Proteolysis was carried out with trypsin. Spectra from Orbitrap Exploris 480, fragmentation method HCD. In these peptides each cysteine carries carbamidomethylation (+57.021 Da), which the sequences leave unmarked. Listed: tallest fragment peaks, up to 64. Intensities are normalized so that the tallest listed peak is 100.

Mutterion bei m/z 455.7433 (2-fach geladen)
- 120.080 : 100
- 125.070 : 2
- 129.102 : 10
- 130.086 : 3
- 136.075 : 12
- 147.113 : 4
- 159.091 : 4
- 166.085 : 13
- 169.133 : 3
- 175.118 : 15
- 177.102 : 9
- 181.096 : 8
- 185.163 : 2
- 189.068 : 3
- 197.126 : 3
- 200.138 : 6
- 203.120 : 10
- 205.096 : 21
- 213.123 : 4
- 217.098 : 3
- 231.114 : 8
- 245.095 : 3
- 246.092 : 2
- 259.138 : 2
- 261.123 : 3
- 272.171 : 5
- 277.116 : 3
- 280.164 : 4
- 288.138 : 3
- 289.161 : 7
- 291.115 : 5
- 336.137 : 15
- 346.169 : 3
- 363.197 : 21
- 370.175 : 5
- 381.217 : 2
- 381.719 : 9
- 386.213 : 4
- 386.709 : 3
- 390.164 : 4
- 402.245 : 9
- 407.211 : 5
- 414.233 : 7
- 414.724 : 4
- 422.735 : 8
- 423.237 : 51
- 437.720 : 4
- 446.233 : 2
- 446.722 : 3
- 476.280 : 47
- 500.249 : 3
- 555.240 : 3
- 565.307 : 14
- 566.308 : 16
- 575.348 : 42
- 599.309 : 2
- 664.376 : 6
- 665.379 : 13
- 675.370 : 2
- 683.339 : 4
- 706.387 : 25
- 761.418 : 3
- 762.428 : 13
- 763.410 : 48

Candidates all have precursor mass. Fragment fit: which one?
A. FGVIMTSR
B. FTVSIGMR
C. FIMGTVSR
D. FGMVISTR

D

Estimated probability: 0.99
Fragment assignments: 120.080 immonium F, 175.118 y1, 177.102 a2, 189.068 int GM, 203.120 int MV-CO, 205.096 b2, 231.114 int MV, 259.138 y2-NH3, 288.138 int GMV, 336.137 b3, 346.169 y3-NH3, 363.197 y3, 476.280 y4, 575.348 y5, 706.387 y6, 763.410 y7